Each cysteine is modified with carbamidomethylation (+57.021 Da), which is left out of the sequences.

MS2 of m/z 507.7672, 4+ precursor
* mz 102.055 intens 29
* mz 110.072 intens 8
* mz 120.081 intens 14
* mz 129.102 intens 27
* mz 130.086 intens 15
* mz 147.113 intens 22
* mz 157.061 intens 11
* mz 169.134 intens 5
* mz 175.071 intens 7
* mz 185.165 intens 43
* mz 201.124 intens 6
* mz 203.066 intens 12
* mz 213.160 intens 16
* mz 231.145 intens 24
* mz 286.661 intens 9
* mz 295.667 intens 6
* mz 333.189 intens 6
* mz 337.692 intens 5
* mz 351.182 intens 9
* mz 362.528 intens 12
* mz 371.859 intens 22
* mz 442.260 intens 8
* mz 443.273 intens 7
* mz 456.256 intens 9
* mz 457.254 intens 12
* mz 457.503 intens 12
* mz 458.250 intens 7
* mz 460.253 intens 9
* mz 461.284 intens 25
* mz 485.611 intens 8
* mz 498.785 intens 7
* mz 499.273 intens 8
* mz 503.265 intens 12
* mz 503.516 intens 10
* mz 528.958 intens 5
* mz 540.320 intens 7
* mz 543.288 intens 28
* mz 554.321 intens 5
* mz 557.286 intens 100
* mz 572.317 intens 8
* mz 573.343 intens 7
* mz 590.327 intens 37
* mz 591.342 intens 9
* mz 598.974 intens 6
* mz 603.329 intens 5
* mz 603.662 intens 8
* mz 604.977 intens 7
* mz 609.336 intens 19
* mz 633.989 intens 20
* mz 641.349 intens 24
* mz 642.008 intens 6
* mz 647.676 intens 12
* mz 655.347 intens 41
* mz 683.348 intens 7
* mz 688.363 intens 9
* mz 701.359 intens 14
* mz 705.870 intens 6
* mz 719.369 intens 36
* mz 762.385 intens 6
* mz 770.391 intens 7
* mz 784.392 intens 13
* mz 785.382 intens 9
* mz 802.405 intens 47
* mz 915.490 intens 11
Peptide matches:
#1 SDLEERRQVPVEEARSK (99%)
Chemical formula: C83H142N28O31 | Calculated monoisotopic mass: 2027.0396 Da | Observed mass: 2027.040 Da
Labelled peaks:
y1: 147.113
y4: 461.284
y4++: 231.145
y5: 590.327
y5++: 295.667
y6: 719.369
y8: 915.490
y8++: 458.250
y12+++: 485.611
y15+++: 609.336
y15++++: 457.254
y16+++: 647.676
b2: 203.066
b9++: 557.286
b9+++: 371.859
b11++: 655.347
b13++: 784.392
b15+++: 598.974
y1-H2O: 129.102
y1-NH3: 130.086
y4-H2O: 443.273
y5-H2O: 572.317
y5-H2O++: 286.661
y6-H2O: 701.359
y6-H2O++: 351.182
y9-NH3++: 499.273
y11-NH3++: 641.349
a2: 175.071
p-H2O++++: 503.265
p-NH3++++: 503.516
imm. E: 102.055
y15++++ M+1: 457.503

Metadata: Organism(s): Homo sapiens. Experimental condition: method: Q Exactive, LC-MS/MS. The digestion used trypsin. Precursors were fragmented using HCD.